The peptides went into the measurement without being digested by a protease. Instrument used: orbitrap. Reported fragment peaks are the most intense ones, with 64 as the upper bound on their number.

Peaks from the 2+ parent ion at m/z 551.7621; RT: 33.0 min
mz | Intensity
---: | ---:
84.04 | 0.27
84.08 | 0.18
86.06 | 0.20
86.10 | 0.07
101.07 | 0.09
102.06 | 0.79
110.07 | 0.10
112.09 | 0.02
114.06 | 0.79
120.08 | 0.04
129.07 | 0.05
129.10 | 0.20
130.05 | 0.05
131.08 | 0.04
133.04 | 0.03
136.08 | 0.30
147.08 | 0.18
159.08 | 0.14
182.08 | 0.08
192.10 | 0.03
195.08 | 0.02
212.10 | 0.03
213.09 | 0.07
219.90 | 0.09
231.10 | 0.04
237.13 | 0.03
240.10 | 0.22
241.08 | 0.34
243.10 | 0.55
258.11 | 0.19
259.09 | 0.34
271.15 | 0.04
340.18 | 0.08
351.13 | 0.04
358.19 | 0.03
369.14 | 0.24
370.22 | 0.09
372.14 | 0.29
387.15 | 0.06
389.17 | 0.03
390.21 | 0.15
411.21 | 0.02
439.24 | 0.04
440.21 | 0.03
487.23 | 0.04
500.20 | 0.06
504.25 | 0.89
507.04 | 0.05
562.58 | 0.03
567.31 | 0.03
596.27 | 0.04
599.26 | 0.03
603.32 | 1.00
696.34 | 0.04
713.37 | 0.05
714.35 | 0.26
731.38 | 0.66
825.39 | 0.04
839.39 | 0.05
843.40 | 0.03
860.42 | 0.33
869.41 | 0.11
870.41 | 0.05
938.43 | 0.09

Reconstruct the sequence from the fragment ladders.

The neutral mass of the precursor (m/z 551.7621, 2+) is 1101.510 Da.

From the C-terminus, the y series, with water plus one proton (19.018) as its origin:
y(n) 147.08: +128.06 = a gap that may be Q, or A + G (this step gives no order)
y(n) 390.21: +243.13 = a gap that may be D + K, or R + S (this step gives no order)
y(n) 504.25: +114.04 = N
y(n) 603.32: +99.07 = V
y(n) 731.38: +128.06 = Q
y(n) 860.42: +129.04 = E
MH+ exceeds the last y ion by 242.10, corresponding to a gap that may be N + Q (this step gives no order)

The b series is read from the N-terminus and starts from a proton (1.007):
b1 114.06: +113.05 = A with the terminal +42.01
b2 243.10: +129.04 = E
b3 372.14: +129.04 = E
b4 500.20: +128.06 = Q
b5 599.26: +99.06 = V
b7 869.41: +270.15 = a gap that may be N + R (this step gives no order)
MH+ less water exceeds the last b ion by 215.10, corresponding to a gap that may be N + T, or Q + S (this step gives no order)

Joining the ladders at b 869.41 and y 390.21: 156.10 = R
Joining the ladders at b 869.41 and y 147.08: 87.03 = S

Partial sequence: [Acetyl]-AEEQVNRS<128.06>.

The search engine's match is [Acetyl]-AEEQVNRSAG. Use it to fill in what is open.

128.06: AG, 128.059 by calculation
The whole peptide comes to 1101.505 Da, against 1101.510 measured.

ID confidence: 99%
Ions assigned:
mz,ion
84.04,immonium E-H2O
86.06,a1
101.07,immonium Q
102.06,immonium E
112.09,immonium R-NH3
114.06,b1
129.07,y2-H2O
131.08,internal SA-CO
147.08,y2
159.08,internal SA
231.10,internal EE-CO
240.10,internal EQ-H2O
241.08,internal EE-H2O
243.10,b2
258.11,internal EQ
259.09,internal EE
271.15,internal NR
340.18,internal NRS-H2O
358.19,internal NRS
369.14,internal EEQ-H2O
370.22,internal VNR
372.14,b3
387.15,internal EEQ
390.21,y4
487.23,y5-NH3
500.20,b4
504.25,y5
599.26,b5
603.32,y6
713.37,y7-H2O
714.35,y7-NH3
731.38,y7
843.40,y8-NH3
860.42,y8
869.41,b7
938.43,b8-H2O